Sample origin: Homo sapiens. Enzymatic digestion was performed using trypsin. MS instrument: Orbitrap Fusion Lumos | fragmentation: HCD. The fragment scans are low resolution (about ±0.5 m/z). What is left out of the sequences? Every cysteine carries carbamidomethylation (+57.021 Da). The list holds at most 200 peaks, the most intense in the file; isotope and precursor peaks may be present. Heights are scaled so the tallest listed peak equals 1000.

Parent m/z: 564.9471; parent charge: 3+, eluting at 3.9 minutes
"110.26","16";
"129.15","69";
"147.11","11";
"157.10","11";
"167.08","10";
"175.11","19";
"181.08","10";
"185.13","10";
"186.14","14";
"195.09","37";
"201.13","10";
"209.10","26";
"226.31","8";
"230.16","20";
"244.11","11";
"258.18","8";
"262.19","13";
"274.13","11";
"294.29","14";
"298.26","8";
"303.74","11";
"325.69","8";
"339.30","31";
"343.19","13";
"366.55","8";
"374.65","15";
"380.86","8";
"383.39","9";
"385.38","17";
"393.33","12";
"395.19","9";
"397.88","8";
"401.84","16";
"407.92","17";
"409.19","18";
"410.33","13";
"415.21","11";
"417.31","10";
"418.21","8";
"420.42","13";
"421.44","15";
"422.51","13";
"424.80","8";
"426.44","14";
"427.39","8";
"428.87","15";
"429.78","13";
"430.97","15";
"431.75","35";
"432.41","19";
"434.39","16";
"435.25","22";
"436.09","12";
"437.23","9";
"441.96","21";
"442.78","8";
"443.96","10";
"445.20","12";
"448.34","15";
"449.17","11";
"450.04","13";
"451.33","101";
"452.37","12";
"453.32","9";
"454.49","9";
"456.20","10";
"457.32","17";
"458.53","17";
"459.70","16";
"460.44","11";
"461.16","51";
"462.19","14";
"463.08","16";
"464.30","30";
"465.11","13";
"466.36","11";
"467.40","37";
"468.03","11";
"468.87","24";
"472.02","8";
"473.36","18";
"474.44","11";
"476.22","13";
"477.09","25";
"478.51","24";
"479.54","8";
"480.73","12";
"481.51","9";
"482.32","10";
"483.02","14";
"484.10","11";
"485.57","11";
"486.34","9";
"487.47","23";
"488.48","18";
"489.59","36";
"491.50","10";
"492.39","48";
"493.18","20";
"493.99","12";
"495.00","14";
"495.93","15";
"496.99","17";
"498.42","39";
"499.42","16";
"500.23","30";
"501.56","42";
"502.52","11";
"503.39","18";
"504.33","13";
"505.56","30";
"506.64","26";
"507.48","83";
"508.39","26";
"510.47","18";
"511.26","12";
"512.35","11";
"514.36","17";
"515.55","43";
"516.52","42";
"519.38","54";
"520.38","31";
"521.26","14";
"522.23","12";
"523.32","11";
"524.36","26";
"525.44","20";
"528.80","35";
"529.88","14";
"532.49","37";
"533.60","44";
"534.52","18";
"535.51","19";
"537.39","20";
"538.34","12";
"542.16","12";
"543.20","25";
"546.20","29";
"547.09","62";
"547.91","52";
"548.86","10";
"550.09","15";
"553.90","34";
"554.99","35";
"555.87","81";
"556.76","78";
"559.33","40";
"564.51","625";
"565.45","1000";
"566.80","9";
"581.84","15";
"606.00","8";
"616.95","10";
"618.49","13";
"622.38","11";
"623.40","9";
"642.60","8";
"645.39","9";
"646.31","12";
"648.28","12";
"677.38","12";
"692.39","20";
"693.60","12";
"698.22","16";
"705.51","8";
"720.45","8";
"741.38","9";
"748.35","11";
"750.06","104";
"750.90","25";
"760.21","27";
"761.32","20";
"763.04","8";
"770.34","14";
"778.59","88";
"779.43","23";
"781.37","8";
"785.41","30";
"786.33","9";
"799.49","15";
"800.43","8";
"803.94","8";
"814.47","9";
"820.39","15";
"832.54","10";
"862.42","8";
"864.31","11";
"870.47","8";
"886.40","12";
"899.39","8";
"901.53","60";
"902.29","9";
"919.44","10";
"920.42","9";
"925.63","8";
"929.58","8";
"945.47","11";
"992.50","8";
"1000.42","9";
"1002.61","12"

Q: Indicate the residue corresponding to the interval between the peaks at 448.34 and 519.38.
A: The gap amounts to 71.04; the matching residue is alanine (A) at residue mass 71.04.

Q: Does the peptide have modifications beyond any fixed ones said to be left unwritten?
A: No, there is none to report.

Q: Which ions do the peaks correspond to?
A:
  175.11 y1
  262.19 y2
  461.16 y5
  532.49 y6
  646.31 y7
  380.86 y8 2+
  945.47 y10
  473.36 y10 2+
  294.29 b2
  448.34 b4
  519.38 b5
  677.38 b7
  339.30 b7 2+
  862.42 b9
  431.75 b9 2+
  467.40 b10 2+
  129.15 a1
  559.33 prec-H2O 3+
  110.26 imm(H)
  462.19 y5 iso1

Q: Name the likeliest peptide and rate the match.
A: RHGPASAANANNAGAASR
Match probability: 0.99
Could also be: n/a

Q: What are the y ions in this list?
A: y1, y2, y5, y6, y7, y8 and y10.

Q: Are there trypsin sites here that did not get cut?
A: The sequence shows 1: after R1.

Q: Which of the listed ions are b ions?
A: b2, b4, b5, b7, b9 and b10.